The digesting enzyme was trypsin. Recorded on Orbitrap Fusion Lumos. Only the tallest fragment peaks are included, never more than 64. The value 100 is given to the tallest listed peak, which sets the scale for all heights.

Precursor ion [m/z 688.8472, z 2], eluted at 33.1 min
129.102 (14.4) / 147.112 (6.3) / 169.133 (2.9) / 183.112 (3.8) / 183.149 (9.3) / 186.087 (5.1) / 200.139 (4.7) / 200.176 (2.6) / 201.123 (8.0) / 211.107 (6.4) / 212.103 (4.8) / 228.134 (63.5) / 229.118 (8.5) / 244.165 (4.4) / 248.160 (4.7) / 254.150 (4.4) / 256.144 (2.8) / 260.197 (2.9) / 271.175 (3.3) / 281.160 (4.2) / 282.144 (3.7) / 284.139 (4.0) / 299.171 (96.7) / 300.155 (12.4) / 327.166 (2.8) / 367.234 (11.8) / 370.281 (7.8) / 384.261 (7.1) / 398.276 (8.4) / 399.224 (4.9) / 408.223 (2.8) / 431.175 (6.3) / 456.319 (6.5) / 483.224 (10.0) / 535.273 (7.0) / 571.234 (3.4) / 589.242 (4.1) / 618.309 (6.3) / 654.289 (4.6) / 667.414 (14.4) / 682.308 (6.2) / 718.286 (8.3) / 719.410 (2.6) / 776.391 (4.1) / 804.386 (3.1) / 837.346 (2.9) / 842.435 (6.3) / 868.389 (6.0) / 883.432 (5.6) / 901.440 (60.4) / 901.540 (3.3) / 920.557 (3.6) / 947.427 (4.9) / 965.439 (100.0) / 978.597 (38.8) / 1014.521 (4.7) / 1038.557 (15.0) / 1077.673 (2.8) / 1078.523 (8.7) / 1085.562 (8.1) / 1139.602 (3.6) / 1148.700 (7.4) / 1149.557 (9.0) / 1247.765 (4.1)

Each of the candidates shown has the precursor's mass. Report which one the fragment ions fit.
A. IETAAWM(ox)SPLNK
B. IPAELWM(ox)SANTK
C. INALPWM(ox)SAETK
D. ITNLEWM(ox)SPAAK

Result: C, INALPWM(ox)SAETK. Matched ions (b and y): 1 for A, 2 for B, 11 for C and 1 for D.

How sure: firm, 99%
Fragment ions:
129.10,y1-H2O
147.11,y1
186.09,NA internal
200.14,a2
211.11,b2-NH3
228.13,b2
248.16,y2
256.14,PW-CO internal
271.18,a3
281.16,b3-H2O
282.14,b3-NH3
284.14,PW internal
299.17,b3
431.18,PWM(ox) internal
483.22,y8++
535.27,y5
589.24,PWM(ox)SA internal
618.31,y6-CH4SO
682.31,y6
718.29,PWM(ox)SAE internal
804.39,y7-CH4SO
868.39,y7
901.44,y8-CH4SO
947.43,y8-H2O
965.44,y8
1014.52,y9-CH4SO
1078.52,y9
1085.56,y10-CH4SO
1149.56,y10